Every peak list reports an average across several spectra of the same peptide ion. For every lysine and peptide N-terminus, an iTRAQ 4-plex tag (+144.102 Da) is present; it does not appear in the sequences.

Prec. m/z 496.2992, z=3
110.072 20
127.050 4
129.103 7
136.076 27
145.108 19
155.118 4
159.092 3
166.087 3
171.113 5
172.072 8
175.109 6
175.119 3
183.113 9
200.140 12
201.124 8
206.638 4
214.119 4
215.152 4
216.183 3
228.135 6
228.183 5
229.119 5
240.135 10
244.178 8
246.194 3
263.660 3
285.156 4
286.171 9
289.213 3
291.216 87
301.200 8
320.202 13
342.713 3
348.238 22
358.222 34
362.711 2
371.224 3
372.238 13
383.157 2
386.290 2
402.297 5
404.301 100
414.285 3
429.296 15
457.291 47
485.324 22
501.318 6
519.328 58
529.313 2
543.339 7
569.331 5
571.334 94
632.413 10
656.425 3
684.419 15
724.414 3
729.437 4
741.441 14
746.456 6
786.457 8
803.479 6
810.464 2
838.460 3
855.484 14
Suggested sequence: VNVNIGNIDLK
ID confidence: confident
Lower-ranked matches: none in contention
Explained intensity: 72%; Cleavages seen: 10 of 10
Fragment annotation: 404.301 = y2, 571.334 = b4, 291.216 = y1, 519.328 = y3, 457.291 = b3, 358.222 = b2, 145.108 = whole tag, 429.296 = a3, 684.419 = b5, 741.441 = b6, 855.484 = b7, 200.140 = internal-NI-CO, 632.413 = y4, 172.072 = internal-GN, 244.178 = b1, 786.457 = y6-NH3, 201.124 = internal-ID-CO, 543.339 = a4, 228.135 = internal-NI, 803.479 = y6, 746.456 = y5, 501.318 = y3-H2O, 229.119 = internal-ID, 171.113 = internal-IG, 214.119 = internal-NV, 285.156 = internal-NIG, 216.183 = a1, 724.414 = b6-NH3, 656.425 = a5, 838.460 = b7-NH3, 386.290 = y2-H2O

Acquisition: Organism(s): Plasmodium falciparum. Precursors were fragmented using HCD.